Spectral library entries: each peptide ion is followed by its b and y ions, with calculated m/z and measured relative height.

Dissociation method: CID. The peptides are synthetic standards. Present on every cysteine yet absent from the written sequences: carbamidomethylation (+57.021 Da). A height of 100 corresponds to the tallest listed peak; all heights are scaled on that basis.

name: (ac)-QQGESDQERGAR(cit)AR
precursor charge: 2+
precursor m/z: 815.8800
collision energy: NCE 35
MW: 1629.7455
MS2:
246.156   44 y2 | 299.135   11 b2 | 356.156   14 b3 | 474.278   6 y4 | 485.199   8 b4 | 530.268   3 y9++ |
531.300   33 y5 | 572.231   11 b5 | 573.784   100 y10++ | 614.763   11 b11++ | 638.305   8 y11++ | 666.816   8 y12++ |
687.401   44 y6 | 815.317   6 b7 | 816.443   3 y7 | 944.502   42 y8 | 1100.460   39 b9 | 1146.561   3 y10 |
1157.482   8 b10 | 1228.519   17 b11 | 1385.604   14 b12 | 1456.641   28 b13

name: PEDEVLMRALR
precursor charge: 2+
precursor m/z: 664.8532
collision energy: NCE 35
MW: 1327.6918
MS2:
227.103   4 b2 | 288.203   2 y2 | 323.694   1 y5++ | 342.130   10 b3 | 359.240   5 y3 | 380.237   3 y6++ |
429.771   12 y7++ | 471.172   6 b4 | 485.737   6 b8++ | 494.292   100 y8++ | 515.341   2 y4 | 521.255   1 b9++ |
551.805   62 y9++ | 570.241   5 b5 | 577.797   3 b10++ | 616.327   3 y10++ | 646.382   26 y5 | 683.325   3 b6 |
759.466   4 y6 | 814.365   3 b7 | 858.534   6 y7 | 970.466   7 b8 | 987.577   2 y8 | 1041.503   4 b9 |
1102.604   4 y9 | 1154.587   19 b10

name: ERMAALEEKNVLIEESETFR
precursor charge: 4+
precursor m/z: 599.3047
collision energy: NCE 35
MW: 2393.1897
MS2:
175.119   1 y1 | 320.158   2 y5++ | 322.187   11 y2 | 336.679   1 b6++ | 384.680   5 y6++ | 401.200   3 b7++ |
423.235   23 y3 | 424.552   6 b11+++ | 449.201   8 y7++ | 462.247   14 b12+++ | 488.229   1 b4 | 499.941   25 b13+++ |
505.743   14 y8++ | 529.769   2 b9++ | 531.942   2 y13+++ | 542.956   28 b14+++ | 552.278   19 y4 | 559.266   4 b5 |
562.285   1 y9++ | 574.956   1 y14+++ | 585.970   27 b15+++ | 586.790   12 b10++ | 614.980   14 b16+++ | 636.324   33 b11++ |
639.310   30 y5 | 657.995   5 b17+++ | 672.350   3 b6 | 691.677   17 b18+++ | 692.866   100 b12++ | 740.700   6 b19+++ |
749.408   95 b13++ | 768.352   20 y6 | 797.410   1 y13++ | 801.392   2 b7 | 813.930   42 b14++ | 861.931   2 y14++ |
878.451   18 b15++ | 897.395   14 y7 | 921.967   2 b16++ | 930.435   1 b8 | 1010.479   4 y8

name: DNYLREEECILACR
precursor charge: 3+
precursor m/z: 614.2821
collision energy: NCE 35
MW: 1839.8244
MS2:
230.077   4 b2 | 260.139   2 y4++ | 316.681   2 y5++ | 331.666   3 b5++ | 335.150   7 y2 | 393.140   2 b3 |
396.696   3 y6++ | 406.187   44 y3 | 460.709   2 b7++ | 461.218   3 y7++ | 506.225   5 b4 | 519.271   54 y4 |
525.739   8 y8++ | 590.260   6 y9++ | 605.246   100 b9++ | 632.355   12 y5 | 662.326   54 b5 | 668.311   11 y10++ |
718.330   21 b11++ | 724.853   11 y11++ | 753.848   12 b12++ | 791.368   4 b6 | 792.385   7 y6 | 806.385   18 y12++ |
833.864   4 b13++ | 920.411   2 b7 | 921.428   3 y7 | 1049.453   3 b8 | 1050.471   2 y8 | 1209.484   5 b9 |
1322.568   2 b10

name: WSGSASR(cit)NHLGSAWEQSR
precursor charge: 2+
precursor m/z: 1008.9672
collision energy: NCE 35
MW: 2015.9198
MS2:
390.210   10 y3 | 418.172   2 b4 | 489.209   4 b5 | 519.252   16 y4 | 549.260   1 b10++ | 642.808   3 y11++ |
705.331   19 y5 | 764.866   15 y13++ | 776.369   17 y6 | 800.385   4 y14++ | 814.366   1 b15++ | 843.901   10 y15++ |
847.369   4 b8 | 863.401   31 y7 | 872.411   26 y16++ | 915.927   4 y17++ | 920.422   94 y8 | 984.428   13 b9 |
1033.506   41 y9 | 1097.512   25 b10 | 1154.534   8 b11 | 1170.565   40 y10 | 1241.566   5 b12 | 1284.608   100 y11 |
1312.603   6 b13 | 1441.693   4 y12 | 1498.682   7 b14 | 1528.725   2 y13 | 1627.725   6 b15 | 1755.783   3 b16 |
1842.815   2 b17

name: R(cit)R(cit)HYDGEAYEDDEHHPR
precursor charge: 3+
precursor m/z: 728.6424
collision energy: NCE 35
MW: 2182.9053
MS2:
272.172   15 y2 | 273.648   7 y4++ | 315.178   3 b2 | 338.170   4 y5++ | 365.667   3 b5++ | 395.683   8 y6++ |
409.231   8 y3 | 452.236   1 b3 | 453.197   10 y7++ | 517.718   7 y8++ | 546.290   4 y4 | 599.250   4 y9++ |
615.300   6 b4 | 634.768   10 y10++ | 640.271   8 b10++ | 675.332   46 y5 | 697.784   37 b11++ | 699.289   15 y11++ |
785.314   6 y13++ | 787.348   1 b6 | 790.359   1 y6 | 819.819   3 b13++ | 866.845   38 y14++ | 888.348   10 b14++ |
905.386   4 y7 | 916.391   3 b7 | 935.375   100 y15++ | 956.878   7 b15++ | 987.428   1 b8 | 1005.404   4 b16++ |
1013.917   8 y16++ | 1034.429   3 y8 | 1454.593   4 y12

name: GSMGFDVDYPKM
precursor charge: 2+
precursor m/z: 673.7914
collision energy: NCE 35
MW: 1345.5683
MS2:
276.101   3 b3 | 278.153   8 y2 | 333.123   4 b4 | 375.206   93 y3 | 480.191   13 b5 | 538.269   43 y4 |
595.218   10 b6 | 599.266   4 b11++ | 601.765   1 y10++ | 645.281   6 y11++ | 653.296   35 y5 | 694.286   17 b7 |
752.365   13 y6 | 809.313   37 b8 | 867.392   28 y7 | 972.377   100 b9 | 1014.460   13 y8 | 1069.430   6 b10 |
1071.482   34 y9 | 1197.525   1 b11

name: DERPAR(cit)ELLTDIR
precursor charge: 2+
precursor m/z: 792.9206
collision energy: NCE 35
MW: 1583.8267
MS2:
288.203   56 y2 | 401.178   6 b3 | 403.230   1 y3 | 504.278   1 y4 | 592.835   1 y10++ | 617.362   2 y5 |
649.323   6 b11++ | 670.886   5 y11++ | 705.865   1 b12++ | 726.353   25 b6 | 730.446   5 y6 | 735.407   100 y12++ |
855.396   2 b7 | 859.488   9 y7 | 968.480   1 b8 | 1081.564   2 b9 | 1182.611   10 b10 | 1184.663   4 y10 |
1297.638   53 b11 | 1410.722   2 b12

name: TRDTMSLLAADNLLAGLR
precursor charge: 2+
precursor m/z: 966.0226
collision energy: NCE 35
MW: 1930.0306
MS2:
373.183   8 b3 | 416.262   3 y4 | 474.231   1 b4 | 529.346   2 y5 | 605.271   3 b5 | 642.430   3 y6 |
692.303   2 b6 | 701.853   4 b13++ | 756.473   100 y7 | 758.395   1 b14++ | 805.387   4 b7 | 871.500   9 y8 |
915.499   6 y17++ | 918.471   9 b8 | 942.537   16 y9 | 989.508   9 b9 | 1013.574   21 y10 | 1060.546   8 b10 |
1126.658   19 y11 | 1175.573   91 b11 | 1239.742   8 y12 | 1289.615   2 b12 | 1326.774   11 y13 | 1402.699   4 b13 |
1457.814   5 y14 | 1515.784   5 b14 | 1558.862   17 y15 | 1586.821   5 b15 | 1643.842   3 b16 | 1673.889   12 y16 |
1756.926   6 b17

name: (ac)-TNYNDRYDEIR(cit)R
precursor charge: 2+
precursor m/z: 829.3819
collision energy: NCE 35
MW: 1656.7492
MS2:
258.108   1 b2 | 332.204   2 y2 | 403.675   1 b6++ | 421.172   3 b3 | 445.288   10 y3 | 504.765   30 y7++ |
535.215   2 b4 | 562.278   2 y8++ | 574.331   54 y4 | 619.300   2 y9++ | 650.242   2 b5 | 663.784   1 b10++ |
689.358   3 y5 | 742.326   1 b11++ | 757.853   4 y11++ | 806.343   11 b6 | 852.421   4 y6 | 969.406   5 b7 |
1008.522   2 y7 | 1084.433   100 b8 | 1123.549   1 y8 | 1213.476   34 b9 | 1326.560   13 b10 | 1400.655   2 y10 |
1483.645   5 b11

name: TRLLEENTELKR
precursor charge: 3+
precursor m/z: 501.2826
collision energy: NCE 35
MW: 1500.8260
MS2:
175.119   21 y1 | 208.653   6 y3++ | 258.156   13 b2 | 273.174   4 y4++ | 303.214   23 y2 | 307.187   5 b5++ |
323.698   31 y5++ | 371.240   29 b3 | 371.708   27 b6++ | 380.719   49 y6++ | 416.298   76 y3 | 428.730   7 b7++ |
445.241   36 y7++ | 479.254   40 b8++ | 484.324   68 b4 | 509.762   3 y8++ | 543.775   4 b9++ | 545.341   80 y4 |
566.304   5 y9++ | 600.317   2 b10++ | 613.367   100 b5 | 622.846   19 y10++ | 646.388   50 y5 | 664.364   5 b11++ |
742.409   79 b6 | 760.431   19 y6 | 856.452   33 b7 | 889.474   5 y7 | 957.500   7 b8 | 1018.516   1 y8 |
1086.543   7 b9 | 1199.627   4 b10